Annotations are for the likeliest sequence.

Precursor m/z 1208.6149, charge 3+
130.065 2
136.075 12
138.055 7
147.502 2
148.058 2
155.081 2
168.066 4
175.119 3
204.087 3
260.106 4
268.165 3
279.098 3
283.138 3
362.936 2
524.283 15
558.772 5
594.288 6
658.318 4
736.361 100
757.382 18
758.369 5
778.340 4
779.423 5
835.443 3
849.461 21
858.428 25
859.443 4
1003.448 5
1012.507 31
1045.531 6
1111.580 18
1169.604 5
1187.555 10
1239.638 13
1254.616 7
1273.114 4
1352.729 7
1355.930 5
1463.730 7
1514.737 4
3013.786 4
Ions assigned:
y1 175.119
y4 524.283
y6 736.361
y8 1012.507
y9 1111.580
y10 1239.638
y11 1352.729
b6 658.318
b7 757.382
b8 858.428
b11 1169.604
b15 1514.737
internal-DY 279.098
immonium Y 136.075
Match: SDRIDAVTPTLGSSNNQLNSSLLQVYIPDYSVR at M+1
ID confidence: strong
Alternatives: -
PTMs: none
Explained intensity: 66%
Protein match: Metal transporter CNNM2 (CNNM2, Q9H8M5)
Residues: 765-797
Taxon: Homo sapiens
Precursor neutral mass: 3622.823 Da (M+1 peak)

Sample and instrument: Derived from Homo sapiens. The sample was digested using trypsin. The technique used to fragment the peptides was HCD.